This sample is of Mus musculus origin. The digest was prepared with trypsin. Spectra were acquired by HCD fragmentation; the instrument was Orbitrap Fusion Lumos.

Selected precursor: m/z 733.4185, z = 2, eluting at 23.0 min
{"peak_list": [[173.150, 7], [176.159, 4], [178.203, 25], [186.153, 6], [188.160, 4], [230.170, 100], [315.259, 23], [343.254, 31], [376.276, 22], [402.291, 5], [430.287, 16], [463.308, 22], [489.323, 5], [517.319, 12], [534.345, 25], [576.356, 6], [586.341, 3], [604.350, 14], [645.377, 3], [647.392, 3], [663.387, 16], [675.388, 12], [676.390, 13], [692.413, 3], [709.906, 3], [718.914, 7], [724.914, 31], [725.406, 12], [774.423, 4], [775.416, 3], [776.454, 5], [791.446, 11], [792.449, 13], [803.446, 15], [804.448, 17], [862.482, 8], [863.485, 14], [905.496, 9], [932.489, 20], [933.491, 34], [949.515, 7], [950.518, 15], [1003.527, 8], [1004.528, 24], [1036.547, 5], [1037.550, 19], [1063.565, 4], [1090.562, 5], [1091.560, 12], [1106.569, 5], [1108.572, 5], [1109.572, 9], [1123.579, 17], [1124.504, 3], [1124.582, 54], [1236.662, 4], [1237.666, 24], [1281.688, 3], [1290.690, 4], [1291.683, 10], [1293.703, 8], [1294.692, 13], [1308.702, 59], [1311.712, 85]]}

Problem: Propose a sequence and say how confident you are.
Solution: (tmt)-LSSSAQEASK(tmt)
P(correct): 99%

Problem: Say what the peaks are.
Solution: y1 (376.276), y2 (463.308), y3 (534.345), y4 (663.387), y5 (791.446), y6 (862.482), y7 (949.515), y8 (1036.547), y9 (1123.579), b1 (343.254), b2 (430.287), b3 (517.319), b4 (604.350), b5 (675.388), b6 (803.446), b7 (932.489), b8 (1003.527), b9 (1090.562), y4-18 (645.377), y5-17 (774.423), b4-18 (586.341), a1 (315.259), a2 (402.291), a3 (489.323), a4 (576.356), a5 (647.392), intact tag (230.170)

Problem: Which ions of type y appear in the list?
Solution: y1, y2, y3, y4, y5, y6, y7, y8 and y9.

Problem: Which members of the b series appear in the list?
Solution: b1, b2, b3, b4, b5, b6, b7, b8 and b9.

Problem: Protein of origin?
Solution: Delta(3,5)-Delta(2,4)-dienoyl-CoA isomerase, mitochondrial (Ech1, O35459), residues 34 to 43.